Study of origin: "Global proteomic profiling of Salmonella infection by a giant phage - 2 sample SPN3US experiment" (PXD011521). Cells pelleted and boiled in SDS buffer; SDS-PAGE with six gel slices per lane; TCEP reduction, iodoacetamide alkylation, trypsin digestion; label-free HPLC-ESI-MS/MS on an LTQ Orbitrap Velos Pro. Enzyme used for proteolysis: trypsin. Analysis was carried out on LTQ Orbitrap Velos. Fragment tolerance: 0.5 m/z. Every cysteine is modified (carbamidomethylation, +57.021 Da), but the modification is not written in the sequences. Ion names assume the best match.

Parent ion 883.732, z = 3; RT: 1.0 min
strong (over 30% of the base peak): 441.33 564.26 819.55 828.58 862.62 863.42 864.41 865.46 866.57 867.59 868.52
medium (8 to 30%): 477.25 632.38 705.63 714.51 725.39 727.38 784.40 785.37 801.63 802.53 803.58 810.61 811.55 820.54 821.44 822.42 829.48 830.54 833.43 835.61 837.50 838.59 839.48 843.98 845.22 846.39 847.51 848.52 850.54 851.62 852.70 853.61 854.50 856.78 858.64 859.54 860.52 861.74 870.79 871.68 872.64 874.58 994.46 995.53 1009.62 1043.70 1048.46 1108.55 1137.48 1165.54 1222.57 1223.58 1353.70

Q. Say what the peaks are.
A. 864.41 = y(8)-NH3; 863.42 = y(8)-H2O; 828.58 = b(15)²⁺; 564.26 = y(5); 441.33 = y(8)²⁺; 819.55 = b(15)-H2O²⁺; 1222.57 = y(12); 784.40 = y(7); 833.43 = b(7); 994.46 = y(9); 1223.58 = y(12) isotope; 477.25 = y(4); 632.38 = b(5); 727.38 = y(6); 1165.54 = y(11); 714.51 = b(12)²⁺; 801.63 = y(15)²⁺; 1009.62 = y(19)²⁺; 1048.46 = b(9); 785.37 = y(7) isotope; 1108.55 = y(10); 1043.70 = b(19)²⁺; 1353.70 = y(13); 995.53 = y(9) isotope

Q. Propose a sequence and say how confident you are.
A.
1. M[+15.9949]KDQLSNSQTFMGGNIPGYSSTNR: very strong, 99%

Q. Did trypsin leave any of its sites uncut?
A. The number of missed sites is 1: after K2.

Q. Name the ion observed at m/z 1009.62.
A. Peak at m/z 1009.62, assigned y(19)²⁺: the last 19 residues (SNSQTFMGGNIPGYSSTNR), charge 2+.

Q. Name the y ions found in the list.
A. y4, y5, y6, y7, y8, y9, y10, y11, y12, y13, y15 and y19.

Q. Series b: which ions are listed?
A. b5, b7, b9, b12, b15 and b19.